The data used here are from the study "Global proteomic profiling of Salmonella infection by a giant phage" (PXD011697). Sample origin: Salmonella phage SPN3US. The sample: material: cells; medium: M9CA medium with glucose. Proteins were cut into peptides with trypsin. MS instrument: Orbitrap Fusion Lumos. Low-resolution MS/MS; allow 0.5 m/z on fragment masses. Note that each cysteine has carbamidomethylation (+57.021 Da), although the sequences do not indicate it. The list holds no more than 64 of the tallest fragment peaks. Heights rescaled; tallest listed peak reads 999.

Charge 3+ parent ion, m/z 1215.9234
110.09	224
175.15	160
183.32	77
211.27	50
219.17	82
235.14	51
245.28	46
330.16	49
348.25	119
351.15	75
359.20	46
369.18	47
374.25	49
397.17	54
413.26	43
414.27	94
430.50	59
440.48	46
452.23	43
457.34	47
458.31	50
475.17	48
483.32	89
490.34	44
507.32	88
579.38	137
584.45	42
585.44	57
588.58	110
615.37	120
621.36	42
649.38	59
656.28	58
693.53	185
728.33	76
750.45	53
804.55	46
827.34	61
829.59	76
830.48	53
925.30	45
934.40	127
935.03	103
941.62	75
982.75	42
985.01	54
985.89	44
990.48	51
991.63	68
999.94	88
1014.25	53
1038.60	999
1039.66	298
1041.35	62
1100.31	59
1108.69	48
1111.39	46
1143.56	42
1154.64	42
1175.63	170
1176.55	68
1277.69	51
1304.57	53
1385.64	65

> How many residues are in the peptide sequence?
Peptide length = 33 residues.

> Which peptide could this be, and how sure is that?
  M(ox)AEGPFPEHYEPFETPLGTNPLHPNVISNPAAR - 99%

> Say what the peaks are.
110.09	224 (Imm-H)
175.15	160 (y1)
183.32	77 (n/a)
211.27	50 (n/a)
219.17	82 (b2)
235.14	51 (n/a)
245.28	46 (n/a)
330.16	49 (b3-H2O)
348.25	119 (b3)
351.15	75 (n/a)
359.20	46 (n/a)
369.18	47 (n/a)
374.25	49 (n/a)
397.17	54 (y4-NH3)
413.26	43 (n/a)
414.27	94 (y4)
430.50	59 (n/a)
440.48	46 (n/a)
452.23	43 (n/a)
457.34	47 (n/a)
458.31	50 (n/a)
475.17	48 (n/a)
483.32	89 (n/a)
490.34	44 (n/a)
507.32	88 (n/a)
579.38	137 (b10-H2O^2 or y11-H2O^2)
584.45	42 (n/a)
585.44	57 (n/a)
588.58	110 (y11^2 or b10^2)
615.37	120 (y6)
621.36	42 (n/a)
649.38	59 (b6)
656.28	58 (n/a)
693.53	185 (y13^2)
728.33	76 (n/a)
750.45	53 (y14^2)
804.55	46 (n/a)
827.34	61 (n/a)
829.59	76 (y16^2)
830.48	53 (n/a)
925.30	45 (n/a)
934.40	127 (y18^2)
935.03	103 (n/a)
941.62	75 (y9)
982.75	42 (n/a)
985.01	54 (y19^2)
985.89	44 (n/a)
990.48	51 (n/a)
991.63	68 (n/a)
999.94	88 (y27^3)
1014.25	53 (n/a)
1038.60	999 (y10)
1039.66	298 (y10 iso1)
1041.35	62 (n/a)
1100.31	59 (n/a)
1108.69	48 (n/a)
1111.39	46 (n/a)
1143.56	42 (n/a)
1154.64	42 (n/a)
1175.63	170 (y11 or b10)
1176.55	68 (n/a)
1277.69	51 (n/a)
1304.57	53 (b11)
1385.64	65 (n/a)